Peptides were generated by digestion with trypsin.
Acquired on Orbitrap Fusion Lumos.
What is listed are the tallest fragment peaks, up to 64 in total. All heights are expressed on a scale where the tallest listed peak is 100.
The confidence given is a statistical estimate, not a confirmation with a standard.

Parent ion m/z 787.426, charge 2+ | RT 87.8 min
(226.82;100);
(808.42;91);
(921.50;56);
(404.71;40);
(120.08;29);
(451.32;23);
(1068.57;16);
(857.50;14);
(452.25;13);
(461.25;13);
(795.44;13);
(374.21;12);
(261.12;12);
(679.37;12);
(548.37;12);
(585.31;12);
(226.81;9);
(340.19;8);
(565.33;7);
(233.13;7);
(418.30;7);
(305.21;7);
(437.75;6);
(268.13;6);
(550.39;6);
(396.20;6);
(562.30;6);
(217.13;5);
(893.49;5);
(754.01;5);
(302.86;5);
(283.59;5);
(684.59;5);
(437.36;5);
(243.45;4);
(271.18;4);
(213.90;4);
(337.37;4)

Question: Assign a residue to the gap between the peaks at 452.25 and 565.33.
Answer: Measured gap 113.08 versus residue mass 113.08: a match to leucine or isoleucine (L/I).

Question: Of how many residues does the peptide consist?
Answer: It contains 11 residues.

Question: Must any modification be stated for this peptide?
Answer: Yes, the peptide has a TMTpro tag on the N-terminus and oxidation on M1.

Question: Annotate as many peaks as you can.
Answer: b1 +[TMTpro]-M[Oxidation] at 452.25, b2 +L at 565.33, b3 +N at 679.37, b4 +E at 808.42, b5 +L at 921.50, b6 +F at 1068.57, b5-CH4SO at 857.50, imm(F) at 120.08, cleaved tag at 305.21

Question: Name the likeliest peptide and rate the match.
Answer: [TMTpro]-M[Oxidation]LNELFTTTAI
Certainty: almost certain

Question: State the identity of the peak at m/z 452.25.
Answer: m/z 452.25 is labelled b1, which refers to the first residue (M), charge 1+.

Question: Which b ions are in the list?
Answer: b1, b2, b3, b4, b5 and b6.